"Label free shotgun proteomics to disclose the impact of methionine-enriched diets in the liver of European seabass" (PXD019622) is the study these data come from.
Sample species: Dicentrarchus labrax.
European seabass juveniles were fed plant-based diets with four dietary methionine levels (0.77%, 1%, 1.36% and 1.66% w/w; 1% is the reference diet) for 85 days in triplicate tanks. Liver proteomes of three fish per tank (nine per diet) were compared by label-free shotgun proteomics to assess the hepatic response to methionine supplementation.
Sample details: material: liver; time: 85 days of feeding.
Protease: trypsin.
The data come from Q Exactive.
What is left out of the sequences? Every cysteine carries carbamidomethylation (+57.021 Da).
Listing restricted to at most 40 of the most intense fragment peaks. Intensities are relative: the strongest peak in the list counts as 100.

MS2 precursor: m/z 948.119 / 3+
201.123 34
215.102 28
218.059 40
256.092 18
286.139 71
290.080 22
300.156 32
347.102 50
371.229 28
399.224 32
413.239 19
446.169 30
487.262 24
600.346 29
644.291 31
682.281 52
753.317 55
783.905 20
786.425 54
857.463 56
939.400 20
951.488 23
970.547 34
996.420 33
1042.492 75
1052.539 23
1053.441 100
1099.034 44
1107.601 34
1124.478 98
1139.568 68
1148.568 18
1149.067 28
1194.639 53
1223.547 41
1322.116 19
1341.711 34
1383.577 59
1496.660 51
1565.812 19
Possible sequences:
1) SIGCEVIGCSVDSHFSHLAWINTPR, 99%
Modified residues: only the fixed ones
Molecular formula: C123H188N36O38S2
Calculated monoisotopic mass: 2841.3327 Da
Backbone bonds with an ion: 12 of 24
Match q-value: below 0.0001
From protein: Peroxiredoxin-1 (A0A8C4GTT2)
Measured neutral mass: 2841.335 Da
Stretches of unproven order: S1-I2, G3-E5, G8-H14, N22-R25
Peaks accounted for: y18^2+ (1042.492) | y20-H2O^2+ (1139.568) | y7 (857.463) | y6 (786.425) | y10 (1194.639) | internal GCE (347.102) | y19^2+ (1099.034) | y11 (1341.711) | y8 (970.547) | b2 (201.123) | y9 (1107.601) | internal EVIG (399.224) | internal GCEV (446.169) | y5 (600.346) | y20^2+ 13C (1149.067) | y4 (487.262) | y20^2+ (1148.568)